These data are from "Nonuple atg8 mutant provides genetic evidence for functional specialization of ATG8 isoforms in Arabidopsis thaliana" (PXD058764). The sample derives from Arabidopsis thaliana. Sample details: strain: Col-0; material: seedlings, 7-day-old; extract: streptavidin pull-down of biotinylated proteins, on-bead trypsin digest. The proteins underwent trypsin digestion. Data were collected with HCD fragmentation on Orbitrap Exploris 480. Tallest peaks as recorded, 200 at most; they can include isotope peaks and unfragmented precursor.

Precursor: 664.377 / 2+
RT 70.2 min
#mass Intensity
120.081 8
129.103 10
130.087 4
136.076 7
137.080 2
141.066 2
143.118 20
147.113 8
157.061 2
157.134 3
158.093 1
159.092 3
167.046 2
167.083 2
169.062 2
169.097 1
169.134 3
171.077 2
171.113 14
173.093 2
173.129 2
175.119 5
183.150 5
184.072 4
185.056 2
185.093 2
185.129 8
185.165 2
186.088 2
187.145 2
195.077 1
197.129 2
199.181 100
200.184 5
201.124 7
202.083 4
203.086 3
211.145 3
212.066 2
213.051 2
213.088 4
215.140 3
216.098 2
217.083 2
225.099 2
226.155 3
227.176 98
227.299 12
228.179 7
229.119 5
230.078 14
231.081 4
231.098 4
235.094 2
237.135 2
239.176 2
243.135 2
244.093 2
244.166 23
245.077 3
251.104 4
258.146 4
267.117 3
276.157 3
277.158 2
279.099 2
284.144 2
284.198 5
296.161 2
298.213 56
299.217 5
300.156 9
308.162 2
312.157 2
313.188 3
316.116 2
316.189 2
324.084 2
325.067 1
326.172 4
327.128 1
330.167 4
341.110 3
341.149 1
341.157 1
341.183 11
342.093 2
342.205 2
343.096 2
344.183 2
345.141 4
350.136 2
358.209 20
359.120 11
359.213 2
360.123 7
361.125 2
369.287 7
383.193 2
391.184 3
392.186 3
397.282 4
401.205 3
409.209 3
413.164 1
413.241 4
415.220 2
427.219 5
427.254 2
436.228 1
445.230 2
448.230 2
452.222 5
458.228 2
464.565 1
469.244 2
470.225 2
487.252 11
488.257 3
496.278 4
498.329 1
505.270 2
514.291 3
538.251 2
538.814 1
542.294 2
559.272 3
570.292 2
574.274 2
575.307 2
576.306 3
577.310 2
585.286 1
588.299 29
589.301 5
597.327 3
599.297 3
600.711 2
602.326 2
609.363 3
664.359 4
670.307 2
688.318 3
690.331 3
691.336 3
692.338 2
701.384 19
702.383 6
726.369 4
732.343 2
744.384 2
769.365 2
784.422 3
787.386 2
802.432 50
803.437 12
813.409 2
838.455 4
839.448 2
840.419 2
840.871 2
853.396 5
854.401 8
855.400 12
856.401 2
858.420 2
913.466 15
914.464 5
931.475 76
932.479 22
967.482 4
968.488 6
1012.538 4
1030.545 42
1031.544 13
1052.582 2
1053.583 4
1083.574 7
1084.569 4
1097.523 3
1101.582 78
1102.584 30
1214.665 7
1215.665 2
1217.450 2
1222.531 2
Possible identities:
- LLAVETLTENPK | high
Mods: none; Elemental formula: C59H102N14O20; Explained intensity: 73%; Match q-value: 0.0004; Residues the ladder does not order: none
Fragment annotation:
ion	m/z
y(1)-H2O	129.103
y(1)-NH3	130.087
internal-AV-CO	143.118
y(1)	147.113
internal-LA-CO	157.134
internal-AV	171.113
internal-LA	185.129
internal-TL-CO	187.145
internal-TL-H2O	197.129
a(2)	199.181
a(2)+i	200.184
internal-VE-CO	201.124
internal-ET-H2O	213.088
internal-TL	215.140
internal-EN-CO	216.098
y(2)-H2O	226.155
b(2)	227.176
b(2)+i	228.179
internal-VE	229.119
internal-ET	231.098
internal-EN	244.093
y(2)	244.166
internal-LAV	284.198
b(3)	298.213
b(3)+i	299.217
internal-AVE	300.156
internal-VET-H2O	312.157
internal-TLT	316.189
internal-ETL-H2O	326.172
internal-TEN-H2O	327.128
internal-VET	330.167
internal-ENP	341.149
y(3)-NH3	341.183
internal-ETL	344.183
internal-TEN	345.141
y(3)	358.209
y(3)+i	359.213
a(4)	369.287
b(4)	397.282
internal-AVET	401.205
internal-LAVE	413.241
internal-ETLT	445.230
internal-LTEN	458.228
y(4)-H2O	469.244
y(4)-NH3	470.225
y(4)	487.252
y(4)+i	488.257
y(10)-H2O^2	542.294
y(5)-H2O	570.292
y(5)	588.299
y(5)+i	589.301
b(6)-H2O	609.363
y(6)	701.384
y(6)+i	702.383
y(7)-H2O	784.422
y(7)	802.432
y(7)+i	803.437
y(8)-H2O	913.466
y(8)-H2O+i	914.464
y(8)	931.475
y(8)+i	932.479
y(9)-H2O	1012.538
y(9)	1030.545
y(9)+i	1031.544
y(10)-H2O	1083.574
y(10)-H2O+i	1084.569
y(10)	1101.582
y(10)+i	1102.584
y(11)	1214.665
y(11)+i	1215.665